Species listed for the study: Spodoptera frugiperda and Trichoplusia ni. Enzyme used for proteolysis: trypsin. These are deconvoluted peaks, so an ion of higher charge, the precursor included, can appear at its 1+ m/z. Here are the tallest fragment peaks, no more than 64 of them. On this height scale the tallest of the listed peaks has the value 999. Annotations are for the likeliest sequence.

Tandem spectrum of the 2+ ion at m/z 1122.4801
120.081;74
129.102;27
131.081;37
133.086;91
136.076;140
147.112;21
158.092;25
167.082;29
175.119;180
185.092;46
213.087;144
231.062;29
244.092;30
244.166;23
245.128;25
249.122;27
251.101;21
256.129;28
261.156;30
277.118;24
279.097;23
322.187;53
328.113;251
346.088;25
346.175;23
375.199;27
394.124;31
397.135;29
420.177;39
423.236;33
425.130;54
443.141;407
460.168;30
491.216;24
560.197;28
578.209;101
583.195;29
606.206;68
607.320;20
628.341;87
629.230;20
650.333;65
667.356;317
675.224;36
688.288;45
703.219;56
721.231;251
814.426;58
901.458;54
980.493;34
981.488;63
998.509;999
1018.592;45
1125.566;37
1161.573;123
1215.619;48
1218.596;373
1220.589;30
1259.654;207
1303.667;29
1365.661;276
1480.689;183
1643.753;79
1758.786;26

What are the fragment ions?
* 120.081 = immonium F
* 131.081 = a2
* 136.076 = immonium Y
* 158.092 = y1-NH3
* 167.082 = internal-PS-H2O
* 175.119 = y1
* 185.092 = internal-PS
* 213.087 = internal-PD
* 231.062 = internal-DD
* 245.128 = internal-FP
* 249.122 = internal-FT
* 251.101 = internal-DY-CO
* 256.129 = b3
* 279.097 = internal-DY
* 322.187 = y2
* 328.113 = internal-PDD
* 346.088 = internal-DDD
* 346.175 = internal-PFT
* 394.124 = internal-DDY
* 423.236 = y3
* 443.141 = internal-PDDD
* 583.195 = b6-H2O
* 606.206 = internal-PDDDY
* 650.333 = y5-NH3
* 667.356 = y5
* 721.231 = internal-PDDDYD
* 814.426 = y6
* 901.458 = y7
* 980.493 = y8-H2O
* 981.488 = y8-NH3
* 998.509 = y8
* 1161.573 = y9
* 1218.596 = y10
* 1365.661 = y11
* 1480.689 = y12
* 1643.753 = y13
* 1758.786 = y14

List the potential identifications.
#1 SAPDDDYDFGYPSFPFTFR | 0.98

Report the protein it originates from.
DnaJ homolog subfamily B member 6 isoform X1 (LOC118267325, A0A9R0D1U2, Spodoptera frugiperda), residues 127 to 145.

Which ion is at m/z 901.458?
The ion y7 gives the peak at m/z 901.458; it corresponds to the last 7 residues (SFPFTFR), charge 1+.